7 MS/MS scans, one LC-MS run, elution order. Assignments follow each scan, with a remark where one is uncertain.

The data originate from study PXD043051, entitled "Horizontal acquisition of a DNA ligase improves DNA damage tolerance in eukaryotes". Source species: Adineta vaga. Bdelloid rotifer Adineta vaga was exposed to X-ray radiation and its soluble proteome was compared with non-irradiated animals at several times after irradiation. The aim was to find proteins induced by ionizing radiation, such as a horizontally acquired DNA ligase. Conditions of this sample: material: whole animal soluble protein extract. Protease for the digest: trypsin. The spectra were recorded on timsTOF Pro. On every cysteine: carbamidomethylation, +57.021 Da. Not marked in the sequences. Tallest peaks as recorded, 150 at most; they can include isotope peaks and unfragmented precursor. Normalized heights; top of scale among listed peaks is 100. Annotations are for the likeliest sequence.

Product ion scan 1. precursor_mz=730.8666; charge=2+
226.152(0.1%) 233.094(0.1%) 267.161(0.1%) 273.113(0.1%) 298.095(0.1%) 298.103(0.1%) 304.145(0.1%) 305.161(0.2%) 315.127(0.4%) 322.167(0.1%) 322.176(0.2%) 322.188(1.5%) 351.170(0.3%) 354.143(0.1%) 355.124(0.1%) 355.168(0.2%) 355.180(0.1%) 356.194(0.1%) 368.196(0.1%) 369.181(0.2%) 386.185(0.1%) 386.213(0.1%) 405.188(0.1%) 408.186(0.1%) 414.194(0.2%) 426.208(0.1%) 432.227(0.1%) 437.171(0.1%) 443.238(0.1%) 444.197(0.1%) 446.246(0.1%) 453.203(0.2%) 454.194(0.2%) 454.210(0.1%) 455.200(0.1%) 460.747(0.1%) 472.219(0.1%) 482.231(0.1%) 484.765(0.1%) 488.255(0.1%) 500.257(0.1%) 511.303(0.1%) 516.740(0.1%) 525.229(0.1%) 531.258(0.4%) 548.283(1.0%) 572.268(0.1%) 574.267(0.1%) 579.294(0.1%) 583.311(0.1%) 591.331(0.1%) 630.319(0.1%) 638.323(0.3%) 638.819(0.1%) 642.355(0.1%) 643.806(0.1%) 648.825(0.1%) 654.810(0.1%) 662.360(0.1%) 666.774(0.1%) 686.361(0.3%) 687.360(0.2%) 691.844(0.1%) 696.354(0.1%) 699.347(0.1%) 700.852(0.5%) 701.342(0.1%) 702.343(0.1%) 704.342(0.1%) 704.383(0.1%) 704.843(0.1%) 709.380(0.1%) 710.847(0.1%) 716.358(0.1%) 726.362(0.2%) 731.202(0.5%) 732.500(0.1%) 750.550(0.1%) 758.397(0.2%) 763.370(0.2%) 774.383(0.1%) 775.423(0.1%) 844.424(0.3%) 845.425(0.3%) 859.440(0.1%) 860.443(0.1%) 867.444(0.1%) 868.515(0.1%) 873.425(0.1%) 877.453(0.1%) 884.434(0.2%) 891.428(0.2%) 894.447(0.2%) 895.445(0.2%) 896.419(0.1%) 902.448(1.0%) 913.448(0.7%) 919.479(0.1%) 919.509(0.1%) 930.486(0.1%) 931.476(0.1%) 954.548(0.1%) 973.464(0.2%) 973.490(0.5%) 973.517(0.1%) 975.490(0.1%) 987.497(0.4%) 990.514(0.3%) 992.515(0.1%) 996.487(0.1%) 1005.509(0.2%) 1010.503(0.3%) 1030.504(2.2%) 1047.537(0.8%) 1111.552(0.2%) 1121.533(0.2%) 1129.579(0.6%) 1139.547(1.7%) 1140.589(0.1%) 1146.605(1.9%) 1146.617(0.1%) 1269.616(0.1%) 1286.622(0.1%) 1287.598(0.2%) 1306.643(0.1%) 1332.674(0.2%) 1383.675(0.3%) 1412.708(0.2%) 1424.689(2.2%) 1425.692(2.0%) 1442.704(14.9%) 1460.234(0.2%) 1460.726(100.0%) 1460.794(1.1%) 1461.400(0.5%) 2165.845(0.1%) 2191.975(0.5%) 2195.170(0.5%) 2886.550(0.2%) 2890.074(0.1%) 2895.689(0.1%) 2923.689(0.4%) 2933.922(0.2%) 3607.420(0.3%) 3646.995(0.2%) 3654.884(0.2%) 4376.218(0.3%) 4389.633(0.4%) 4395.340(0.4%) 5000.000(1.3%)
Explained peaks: y2 (322.188), y4 (548.283), y5 (704.383), y6 (775.423), y8 (919.479), y9 (990.514), y10 (1047.537), y11 (1146.605), y12^2 (638.323), y13 (1332.674), b3 (315.127), b4 (414.194), b10 (913.448), b11 (1010.503), b12 (1139.547), b13 (1286.622), b13^2 (643.806), y2-NH3 (305.161), y4-NH3 (531.258), y5-H2O (686.361), y6-NH3 (758.397), y8-NH3 (902.448), y9-NH3 (973.490), y10-NH3 (1030.504), y11-NH3 (1129.579), b3-NH3 (298.103), b5-H2O (453.203), b5-NH3 (454.194), b6-NH3 (525.229), b10-NH3 (896.419), b12-H2O (1121.533), a12 (1111.552), p (1460.726), b5-H2O+i (454.210), b5-NH3+i (455.200), y12^2+i (638.819), y5-H2O+i (687.360)
Suggested sequence: QGEVGAGSARPEFR
Conf.: uncertain
Other contenders: none close

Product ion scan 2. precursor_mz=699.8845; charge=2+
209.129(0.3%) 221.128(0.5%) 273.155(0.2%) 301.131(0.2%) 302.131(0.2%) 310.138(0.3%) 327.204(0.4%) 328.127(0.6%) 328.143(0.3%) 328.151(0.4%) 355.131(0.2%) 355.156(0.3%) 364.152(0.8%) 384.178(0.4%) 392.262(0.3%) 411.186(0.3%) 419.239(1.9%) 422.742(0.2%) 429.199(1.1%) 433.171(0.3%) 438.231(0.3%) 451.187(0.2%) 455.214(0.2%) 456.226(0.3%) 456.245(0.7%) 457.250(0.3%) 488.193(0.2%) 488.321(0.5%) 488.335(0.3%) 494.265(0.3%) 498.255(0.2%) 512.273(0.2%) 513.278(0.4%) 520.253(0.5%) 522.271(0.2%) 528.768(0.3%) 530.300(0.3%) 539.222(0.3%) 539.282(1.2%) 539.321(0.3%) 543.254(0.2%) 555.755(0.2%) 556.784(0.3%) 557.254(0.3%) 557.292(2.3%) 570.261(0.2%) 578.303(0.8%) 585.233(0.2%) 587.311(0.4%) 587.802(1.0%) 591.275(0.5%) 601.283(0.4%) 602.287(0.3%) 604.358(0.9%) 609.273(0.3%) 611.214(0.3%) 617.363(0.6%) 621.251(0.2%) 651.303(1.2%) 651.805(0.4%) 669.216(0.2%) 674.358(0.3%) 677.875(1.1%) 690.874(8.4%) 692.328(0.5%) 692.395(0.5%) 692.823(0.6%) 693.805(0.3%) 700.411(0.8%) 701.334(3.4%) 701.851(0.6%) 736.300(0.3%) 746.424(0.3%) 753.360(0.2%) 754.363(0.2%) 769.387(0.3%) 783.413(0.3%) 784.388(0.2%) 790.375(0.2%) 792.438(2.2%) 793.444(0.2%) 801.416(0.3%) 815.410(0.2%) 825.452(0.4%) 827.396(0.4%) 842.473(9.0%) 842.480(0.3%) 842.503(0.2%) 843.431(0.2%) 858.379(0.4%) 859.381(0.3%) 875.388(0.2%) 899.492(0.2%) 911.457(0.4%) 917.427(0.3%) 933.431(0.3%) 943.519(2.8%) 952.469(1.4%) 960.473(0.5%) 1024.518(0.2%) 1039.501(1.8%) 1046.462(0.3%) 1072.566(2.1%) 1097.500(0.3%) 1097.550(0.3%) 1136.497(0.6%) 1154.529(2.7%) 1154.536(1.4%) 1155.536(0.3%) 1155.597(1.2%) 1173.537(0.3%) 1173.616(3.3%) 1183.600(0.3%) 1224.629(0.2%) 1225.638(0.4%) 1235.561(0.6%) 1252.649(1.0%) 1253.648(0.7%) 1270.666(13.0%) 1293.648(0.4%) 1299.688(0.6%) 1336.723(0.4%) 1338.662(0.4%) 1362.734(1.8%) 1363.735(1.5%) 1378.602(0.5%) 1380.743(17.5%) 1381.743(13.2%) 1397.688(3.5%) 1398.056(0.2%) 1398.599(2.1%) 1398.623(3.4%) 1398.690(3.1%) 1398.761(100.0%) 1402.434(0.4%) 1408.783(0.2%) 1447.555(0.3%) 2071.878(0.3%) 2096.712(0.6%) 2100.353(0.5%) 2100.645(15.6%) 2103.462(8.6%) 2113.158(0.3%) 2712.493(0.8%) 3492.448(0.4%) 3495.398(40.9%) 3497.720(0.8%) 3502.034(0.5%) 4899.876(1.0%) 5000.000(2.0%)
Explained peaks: y4 (488.321), y5 (617.363), y7 (842.473), y8 (943.519), y9 (1072.566), y10 (1173.616), y10^2 (587.311), y11 (1270.666), b3 (327.204), b4 (456.245), b5 (557.292), b8 (911.457), b8^2 (456.226), y7-NH3 (825.452), y10-H2O (1155.597), y10-H2O^2 (578.303), y11-H2O (1252.649), b2-NH3 (209.129), b4-H2O (438.231), b5-H2O (539.282), p-H2O^2 (690.874), p (1398.761), b4+i (457.250), y11-H2O+i (1253.648)
Suggested sequence: KPTETPQELVTR
Conf.: probable
Other contenders: none close
Elemental formula: C60H103N17O21; Calculated monoisotopic mass: 1397.7514 Da

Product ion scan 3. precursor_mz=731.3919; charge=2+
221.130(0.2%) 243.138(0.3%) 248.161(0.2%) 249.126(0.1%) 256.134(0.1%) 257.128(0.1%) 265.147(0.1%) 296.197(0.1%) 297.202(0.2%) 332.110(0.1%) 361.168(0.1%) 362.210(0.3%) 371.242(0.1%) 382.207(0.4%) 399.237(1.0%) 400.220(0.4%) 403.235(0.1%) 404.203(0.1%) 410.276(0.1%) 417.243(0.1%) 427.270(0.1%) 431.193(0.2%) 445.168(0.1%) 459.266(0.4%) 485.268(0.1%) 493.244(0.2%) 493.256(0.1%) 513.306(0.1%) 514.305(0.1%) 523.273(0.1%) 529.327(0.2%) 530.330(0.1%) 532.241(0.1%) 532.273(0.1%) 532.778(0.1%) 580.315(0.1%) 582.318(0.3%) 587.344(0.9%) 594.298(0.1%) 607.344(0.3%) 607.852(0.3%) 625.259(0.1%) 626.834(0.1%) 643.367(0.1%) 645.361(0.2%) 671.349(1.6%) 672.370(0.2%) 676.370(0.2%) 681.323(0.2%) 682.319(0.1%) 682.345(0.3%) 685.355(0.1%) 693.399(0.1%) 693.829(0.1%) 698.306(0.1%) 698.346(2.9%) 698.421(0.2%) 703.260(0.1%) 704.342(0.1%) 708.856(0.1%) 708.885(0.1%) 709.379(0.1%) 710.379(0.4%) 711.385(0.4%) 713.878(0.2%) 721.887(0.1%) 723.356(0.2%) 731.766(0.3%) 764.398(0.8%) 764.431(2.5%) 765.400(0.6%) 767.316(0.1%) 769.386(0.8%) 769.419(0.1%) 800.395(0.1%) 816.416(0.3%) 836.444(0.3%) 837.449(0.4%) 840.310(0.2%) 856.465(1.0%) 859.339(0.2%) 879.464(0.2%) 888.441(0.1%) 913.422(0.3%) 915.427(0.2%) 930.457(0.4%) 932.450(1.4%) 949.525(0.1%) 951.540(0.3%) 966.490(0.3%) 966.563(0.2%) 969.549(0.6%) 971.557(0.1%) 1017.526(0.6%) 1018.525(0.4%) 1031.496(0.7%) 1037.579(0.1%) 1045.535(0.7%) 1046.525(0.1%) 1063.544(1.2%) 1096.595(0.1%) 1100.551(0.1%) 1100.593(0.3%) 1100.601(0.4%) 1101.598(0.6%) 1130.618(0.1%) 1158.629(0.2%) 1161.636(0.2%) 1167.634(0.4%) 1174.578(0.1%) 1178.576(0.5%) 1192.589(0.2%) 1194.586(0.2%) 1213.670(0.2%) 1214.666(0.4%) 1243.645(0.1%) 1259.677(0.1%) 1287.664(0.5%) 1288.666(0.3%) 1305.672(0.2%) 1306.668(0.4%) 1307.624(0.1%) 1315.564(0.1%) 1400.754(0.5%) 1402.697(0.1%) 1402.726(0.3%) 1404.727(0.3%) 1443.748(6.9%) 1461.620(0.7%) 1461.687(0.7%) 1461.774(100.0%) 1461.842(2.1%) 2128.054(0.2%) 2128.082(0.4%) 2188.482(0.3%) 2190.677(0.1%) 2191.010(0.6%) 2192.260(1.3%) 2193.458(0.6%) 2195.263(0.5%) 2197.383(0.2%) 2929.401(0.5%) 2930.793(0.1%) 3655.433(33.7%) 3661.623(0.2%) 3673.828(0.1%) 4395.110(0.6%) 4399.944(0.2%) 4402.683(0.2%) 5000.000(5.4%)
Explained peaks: y3 (417.243), y5 (693.399), y6 (764.431), y7 (879.464), y8 (966.490), y9 (1063.544), y9^2 (532.273), y10 (1192.589), y11 (1305.672), b3 (399.237), b6 (698.346), b7 (769.386), b8 (932.450), b9 (1045.535), b9^2 (523.273), b11 (1287.664), y3-NH3 (400.220), y4-NH3 (513.306), y5-NH3 (676.370), y9-NH3 (1046.525), y10-H2O (1174.578), b3-NH3 (382.207), b6-NH3 (681.323), b8-NH3 (915.427), a3 (371.242), p (1461.774), y9^2+i (532.778), b11+i (1288.666)
Suggested sequence: RLEPSDAYLLER
Conf.: probable
Other contenders: none close
Elemental formula: C64H104N18O21; Calculated monoisotopic mass: 1460.7623 Da
Likely also present: GPEFTNDNPLETK, 2+, precursor 731.35. Ions: y2 (248.161), b4 (431.193), b5 (532.241), y5 (587.344), y7 (816.416), y8 (930.457), y9 (1031.496), y10 (1178.576)

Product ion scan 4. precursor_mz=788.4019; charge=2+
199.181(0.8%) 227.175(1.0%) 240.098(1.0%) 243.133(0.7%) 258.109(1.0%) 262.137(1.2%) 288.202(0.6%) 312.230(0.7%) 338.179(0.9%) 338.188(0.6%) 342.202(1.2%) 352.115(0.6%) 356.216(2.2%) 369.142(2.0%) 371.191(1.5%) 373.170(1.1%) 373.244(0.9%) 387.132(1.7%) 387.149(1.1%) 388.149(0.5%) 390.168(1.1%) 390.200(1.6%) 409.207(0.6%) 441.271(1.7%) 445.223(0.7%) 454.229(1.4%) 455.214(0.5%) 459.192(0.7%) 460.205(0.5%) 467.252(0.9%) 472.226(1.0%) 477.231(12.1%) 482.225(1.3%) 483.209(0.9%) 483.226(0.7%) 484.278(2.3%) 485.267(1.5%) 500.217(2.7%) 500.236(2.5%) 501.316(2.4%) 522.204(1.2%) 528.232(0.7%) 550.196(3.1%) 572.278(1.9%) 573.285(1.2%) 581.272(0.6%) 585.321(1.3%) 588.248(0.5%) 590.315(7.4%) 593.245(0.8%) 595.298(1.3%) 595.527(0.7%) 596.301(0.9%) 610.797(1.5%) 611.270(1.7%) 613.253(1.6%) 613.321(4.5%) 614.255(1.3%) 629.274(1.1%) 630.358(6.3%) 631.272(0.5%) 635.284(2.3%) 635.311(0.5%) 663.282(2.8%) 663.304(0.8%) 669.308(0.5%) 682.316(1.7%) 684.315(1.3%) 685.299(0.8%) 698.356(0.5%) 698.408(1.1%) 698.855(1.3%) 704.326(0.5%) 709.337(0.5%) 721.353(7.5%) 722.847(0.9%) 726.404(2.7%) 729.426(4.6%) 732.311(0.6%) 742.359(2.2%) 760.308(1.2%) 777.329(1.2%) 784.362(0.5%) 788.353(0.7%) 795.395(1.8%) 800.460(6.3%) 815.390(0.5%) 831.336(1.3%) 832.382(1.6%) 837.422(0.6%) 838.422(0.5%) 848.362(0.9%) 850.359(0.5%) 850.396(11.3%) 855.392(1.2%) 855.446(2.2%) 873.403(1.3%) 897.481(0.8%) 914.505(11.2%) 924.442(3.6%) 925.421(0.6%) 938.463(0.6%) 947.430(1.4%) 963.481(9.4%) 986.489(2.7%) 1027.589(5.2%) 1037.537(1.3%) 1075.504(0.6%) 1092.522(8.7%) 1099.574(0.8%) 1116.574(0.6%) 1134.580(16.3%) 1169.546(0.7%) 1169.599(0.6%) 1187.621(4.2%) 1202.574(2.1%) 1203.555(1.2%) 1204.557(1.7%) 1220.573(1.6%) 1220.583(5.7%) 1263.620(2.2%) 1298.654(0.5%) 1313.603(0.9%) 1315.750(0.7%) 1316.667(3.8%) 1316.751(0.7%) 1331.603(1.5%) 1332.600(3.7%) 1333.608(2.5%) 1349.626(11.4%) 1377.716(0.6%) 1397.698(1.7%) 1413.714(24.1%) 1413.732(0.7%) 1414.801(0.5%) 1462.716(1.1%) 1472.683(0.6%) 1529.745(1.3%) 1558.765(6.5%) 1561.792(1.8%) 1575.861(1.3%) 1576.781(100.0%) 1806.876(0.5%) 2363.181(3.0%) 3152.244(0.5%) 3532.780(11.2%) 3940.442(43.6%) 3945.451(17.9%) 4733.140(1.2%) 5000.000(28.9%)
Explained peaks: y2 (262.137), y3 (390.200), y4 (477.231), y5 (590.315), y6 (721.353), y7 (850.396), y8 (963.481), y9 (1092.522), y10 (1220.583), y10^2 (610.797), y11 (1349.626), y12 (1462.716), b2 (227.175), b3 (356.216), b4 (484.278), b5 (613.321), b6 (726.404), b7 (855.446), b8 (986.489), b9 (1099.574), y3-NH3 (373.170), y4-NH3 (460.205), y6-NH3 (704.326), y7-H2O (832.382), y9-NH3 (1075.504), y10-H2O (1202.574), y10-NH3 (1203.555), y11-H2O (1331.603), y11-NH3 (1332.600), y12-H2O^2 (722.847), b4-NH3 (467.252), a2 (199.181), a5 (585.321), a6 (698.408), internal-EQE-H2O (369.142), internal-IEQ (371.191), internal-EQE (387.149), internal-IEQE (500.236), internal-EQE+i (388.149), y10-NH3+i (1204.557), y11-NH3+i (1333.608)
Suggested sequence: LIEQELEMISQDK
Conf.: secure
Other contenders: none close
Elemental formula: C67H114N16O25S; Calculated monoisotopic mass: 1574.7862 Da

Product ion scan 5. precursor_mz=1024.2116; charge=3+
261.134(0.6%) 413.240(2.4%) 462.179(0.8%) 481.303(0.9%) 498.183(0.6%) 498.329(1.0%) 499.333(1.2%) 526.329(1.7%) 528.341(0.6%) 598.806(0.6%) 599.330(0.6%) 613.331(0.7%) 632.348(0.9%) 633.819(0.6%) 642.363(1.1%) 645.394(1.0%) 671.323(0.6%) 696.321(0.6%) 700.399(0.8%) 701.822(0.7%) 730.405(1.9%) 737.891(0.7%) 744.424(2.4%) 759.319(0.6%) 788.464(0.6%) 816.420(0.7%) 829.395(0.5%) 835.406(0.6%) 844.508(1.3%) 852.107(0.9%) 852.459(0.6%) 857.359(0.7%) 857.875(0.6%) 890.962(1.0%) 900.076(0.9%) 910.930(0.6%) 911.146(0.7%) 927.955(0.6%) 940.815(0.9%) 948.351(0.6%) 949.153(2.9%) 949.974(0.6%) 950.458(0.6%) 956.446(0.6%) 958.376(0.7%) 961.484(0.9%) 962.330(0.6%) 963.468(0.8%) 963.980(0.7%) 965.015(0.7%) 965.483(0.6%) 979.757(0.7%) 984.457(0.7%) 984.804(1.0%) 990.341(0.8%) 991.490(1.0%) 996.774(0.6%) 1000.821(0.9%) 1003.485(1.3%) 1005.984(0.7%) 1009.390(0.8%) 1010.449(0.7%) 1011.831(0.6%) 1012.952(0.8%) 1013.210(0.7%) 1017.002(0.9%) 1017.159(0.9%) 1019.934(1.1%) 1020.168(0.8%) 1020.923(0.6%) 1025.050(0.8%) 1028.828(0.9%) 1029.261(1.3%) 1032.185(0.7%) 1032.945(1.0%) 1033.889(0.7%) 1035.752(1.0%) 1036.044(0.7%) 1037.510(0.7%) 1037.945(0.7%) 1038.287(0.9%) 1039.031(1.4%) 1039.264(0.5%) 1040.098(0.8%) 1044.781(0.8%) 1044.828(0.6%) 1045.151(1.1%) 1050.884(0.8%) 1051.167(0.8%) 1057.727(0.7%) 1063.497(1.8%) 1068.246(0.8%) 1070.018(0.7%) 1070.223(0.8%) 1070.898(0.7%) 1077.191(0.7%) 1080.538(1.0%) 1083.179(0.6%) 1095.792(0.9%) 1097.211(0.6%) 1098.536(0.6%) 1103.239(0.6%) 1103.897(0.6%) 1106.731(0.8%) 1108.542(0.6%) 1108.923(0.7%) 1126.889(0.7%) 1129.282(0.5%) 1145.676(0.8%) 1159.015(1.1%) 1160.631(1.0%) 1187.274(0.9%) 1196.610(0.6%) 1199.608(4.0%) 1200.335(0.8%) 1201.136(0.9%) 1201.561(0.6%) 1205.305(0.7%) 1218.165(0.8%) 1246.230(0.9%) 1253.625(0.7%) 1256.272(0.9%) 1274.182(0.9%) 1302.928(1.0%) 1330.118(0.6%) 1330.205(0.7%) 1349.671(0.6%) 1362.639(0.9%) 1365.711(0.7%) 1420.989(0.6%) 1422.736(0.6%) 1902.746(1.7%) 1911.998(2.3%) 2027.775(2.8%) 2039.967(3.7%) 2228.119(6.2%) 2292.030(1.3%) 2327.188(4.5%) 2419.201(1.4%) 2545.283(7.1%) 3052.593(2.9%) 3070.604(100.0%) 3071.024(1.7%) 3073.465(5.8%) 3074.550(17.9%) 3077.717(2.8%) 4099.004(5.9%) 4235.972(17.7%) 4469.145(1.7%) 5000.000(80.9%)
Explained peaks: y7 (788.464), y17 (1911.998), y20 (2228.119), y21 (2327.188), y22^2 (1199.608), y23 (2545.283), y26^2 (1422.736), b4 (413.240), b5 (526.329), b7 (744.424), b17^2 (949.974), a5 (498.329), p (3070.604)
Suggested sequence: LLDAIFAVCGVPDSHFRPISSAVDKLDK
Conf.: uncertain
Other contenders: none close

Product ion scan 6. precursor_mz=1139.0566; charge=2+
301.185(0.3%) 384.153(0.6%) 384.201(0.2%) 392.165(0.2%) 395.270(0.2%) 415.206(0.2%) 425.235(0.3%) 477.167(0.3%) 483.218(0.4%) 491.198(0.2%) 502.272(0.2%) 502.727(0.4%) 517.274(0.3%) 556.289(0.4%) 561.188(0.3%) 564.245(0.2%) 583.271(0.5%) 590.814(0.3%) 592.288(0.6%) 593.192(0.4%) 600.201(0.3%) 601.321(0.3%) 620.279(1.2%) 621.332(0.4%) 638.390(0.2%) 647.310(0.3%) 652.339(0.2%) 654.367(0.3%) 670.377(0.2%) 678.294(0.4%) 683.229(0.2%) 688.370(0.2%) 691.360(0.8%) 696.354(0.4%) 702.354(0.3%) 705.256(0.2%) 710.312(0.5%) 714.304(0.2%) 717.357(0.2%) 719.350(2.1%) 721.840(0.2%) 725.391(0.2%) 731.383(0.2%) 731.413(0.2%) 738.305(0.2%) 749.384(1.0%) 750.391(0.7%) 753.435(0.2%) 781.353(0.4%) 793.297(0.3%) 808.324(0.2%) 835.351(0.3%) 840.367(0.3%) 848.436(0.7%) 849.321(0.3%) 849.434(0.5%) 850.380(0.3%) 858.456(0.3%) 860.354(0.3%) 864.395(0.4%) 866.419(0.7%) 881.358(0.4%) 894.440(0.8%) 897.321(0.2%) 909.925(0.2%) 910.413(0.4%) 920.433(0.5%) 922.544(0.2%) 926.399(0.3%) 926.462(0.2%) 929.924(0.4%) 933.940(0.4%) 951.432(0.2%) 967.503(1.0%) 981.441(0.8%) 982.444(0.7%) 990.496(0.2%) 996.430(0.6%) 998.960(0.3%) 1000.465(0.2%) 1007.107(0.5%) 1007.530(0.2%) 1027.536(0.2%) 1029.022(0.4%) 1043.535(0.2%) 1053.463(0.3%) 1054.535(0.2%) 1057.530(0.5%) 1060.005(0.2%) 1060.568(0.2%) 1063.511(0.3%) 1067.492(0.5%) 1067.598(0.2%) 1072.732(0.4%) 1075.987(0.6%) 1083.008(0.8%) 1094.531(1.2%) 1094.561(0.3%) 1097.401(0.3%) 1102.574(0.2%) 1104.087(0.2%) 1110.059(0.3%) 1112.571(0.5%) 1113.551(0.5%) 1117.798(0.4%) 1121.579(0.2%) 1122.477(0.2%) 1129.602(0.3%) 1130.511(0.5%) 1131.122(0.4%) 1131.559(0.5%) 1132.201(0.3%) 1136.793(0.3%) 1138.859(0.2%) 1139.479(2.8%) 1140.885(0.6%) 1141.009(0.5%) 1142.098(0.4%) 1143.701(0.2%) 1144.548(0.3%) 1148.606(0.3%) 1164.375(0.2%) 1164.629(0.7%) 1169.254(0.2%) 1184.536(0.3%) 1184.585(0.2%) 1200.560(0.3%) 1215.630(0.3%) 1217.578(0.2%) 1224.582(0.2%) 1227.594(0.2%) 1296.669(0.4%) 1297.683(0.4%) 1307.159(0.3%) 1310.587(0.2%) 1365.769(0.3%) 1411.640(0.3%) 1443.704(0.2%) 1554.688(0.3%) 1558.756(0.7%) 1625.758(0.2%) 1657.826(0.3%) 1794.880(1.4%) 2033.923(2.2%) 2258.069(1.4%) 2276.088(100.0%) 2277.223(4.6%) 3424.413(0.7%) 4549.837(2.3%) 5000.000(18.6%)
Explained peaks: y4 (583.271), y5 (696.354), y8 (967.503), y9 (1054.535), y10^2 (592.288), y11 (1296.669), y13 (1558.756), y14 (1657.826), y15 (1794.880), y18^2 (1057.530), b3 (384.153), b4 (483.218), b5 (620.279), b6 (719.350), b7 (866.419), b8 (981.441), b9 (1094.531), a6 (691.360), b8+i (982.444), y11+i (1297.683)
Suggested sequence: YGYVHVFDIESGTLIYMNR
Conf.: uncertain
Other contenders: YGYVHVFDIESGTLLYMNR, uncertain
Mass alone cannot separate the I and L versions.

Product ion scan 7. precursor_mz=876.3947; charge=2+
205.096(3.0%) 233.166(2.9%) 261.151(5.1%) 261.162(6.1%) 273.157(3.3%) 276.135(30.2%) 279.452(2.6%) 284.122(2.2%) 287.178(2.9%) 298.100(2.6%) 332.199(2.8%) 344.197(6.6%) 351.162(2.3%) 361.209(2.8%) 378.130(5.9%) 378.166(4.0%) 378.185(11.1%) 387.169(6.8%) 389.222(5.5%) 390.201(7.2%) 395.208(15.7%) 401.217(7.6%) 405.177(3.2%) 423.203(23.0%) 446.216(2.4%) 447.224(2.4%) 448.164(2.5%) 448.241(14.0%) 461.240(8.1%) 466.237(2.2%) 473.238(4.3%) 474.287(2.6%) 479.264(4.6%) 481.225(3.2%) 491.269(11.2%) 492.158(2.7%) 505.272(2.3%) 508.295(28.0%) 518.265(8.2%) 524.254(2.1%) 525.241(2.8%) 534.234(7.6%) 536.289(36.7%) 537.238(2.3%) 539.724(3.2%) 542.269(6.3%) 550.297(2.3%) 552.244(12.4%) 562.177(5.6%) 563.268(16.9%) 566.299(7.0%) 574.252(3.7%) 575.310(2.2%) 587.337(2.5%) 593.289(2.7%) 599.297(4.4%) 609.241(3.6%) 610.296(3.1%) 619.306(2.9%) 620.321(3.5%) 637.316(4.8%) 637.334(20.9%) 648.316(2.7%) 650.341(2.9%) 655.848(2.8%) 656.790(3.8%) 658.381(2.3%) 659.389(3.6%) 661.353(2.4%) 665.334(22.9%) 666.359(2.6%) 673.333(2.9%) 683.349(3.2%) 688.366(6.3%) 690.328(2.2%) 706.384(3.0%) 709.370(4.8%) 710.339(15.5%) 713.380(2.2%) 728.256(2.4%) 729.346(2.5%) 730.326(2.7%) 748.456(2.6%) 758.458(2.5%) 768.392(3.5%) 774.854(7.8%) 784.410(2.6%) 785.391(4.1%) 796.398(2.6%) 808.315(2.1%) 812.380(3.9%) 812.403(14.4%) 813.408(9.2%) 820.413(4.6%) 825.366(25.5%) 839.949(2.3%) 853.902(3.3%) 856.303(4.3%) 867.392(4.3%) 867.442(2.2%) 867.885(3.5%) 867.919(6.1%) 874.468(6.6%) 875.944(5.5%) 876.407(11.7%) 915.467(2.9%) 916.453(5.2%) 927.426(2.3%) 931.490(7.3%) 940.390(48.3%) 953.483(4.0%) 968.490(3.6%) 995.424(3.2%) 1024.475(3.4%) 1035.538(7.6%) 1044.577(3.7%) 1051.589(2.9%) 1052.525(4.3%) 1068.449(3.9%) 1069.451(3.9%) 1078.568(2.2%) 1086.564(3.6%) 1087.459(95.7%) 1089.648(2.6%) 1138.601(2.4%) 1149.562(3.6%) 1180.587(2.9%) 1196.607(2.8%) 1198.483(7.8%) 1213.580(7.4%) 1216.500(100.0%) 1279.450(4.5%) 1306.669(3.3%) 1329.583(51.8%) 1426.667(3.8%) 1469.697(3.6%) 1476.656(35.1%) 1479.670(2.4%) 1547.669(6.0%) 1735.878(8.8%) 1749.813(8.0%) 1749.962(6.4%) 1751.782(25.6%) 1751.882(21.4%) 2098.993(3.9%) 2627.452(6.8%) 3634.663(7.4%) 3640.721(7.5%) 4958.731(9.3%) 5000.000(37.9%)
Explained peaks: y3 (361.209), y4 (448.241), y5 (563.268), y6 (710.339), y7 (825.366), y8 (940.390), y9 (1087.459), y10 (1216.500), y11 (1329.583), y12 (1476.656), b2 (205.096), b3 (276.135), b4 (423.203), b5 (536.289), b6 (665.334), b7 (812.403), b8 (927.426), y9-H2O (1069.451), y10-H2O (1198.483), y11-NH3^2 (656.790), y12-NH3^2 (730.326), a4 (395.208), a5 (508.295), a6 (637.334), a7 (784.410), p-H2O^2 (867.392), p (1751.782), internal-FL-CO (233.166), internal-FL (261.162), internal-AFL (332.199), internal-FDD (378.130), internal-FLE (390.201), internal-AFLE (461.240), internal-FAFL (479.264), b7+i (813.408)
Suggested sequence: GFAFLEFDDFDSVDK
Conf.: secure
Other contenders: none close
Elemental formula: C82H110N16O27; Calculated monoisotopic mass: 1750.7726 Da
Likely also present: ALVYDFIGSELQELR, 2+, precursor 876.96. Ions: y7 (874.468), y8 (931.490), y9 (1044.577), y11 (1306.669)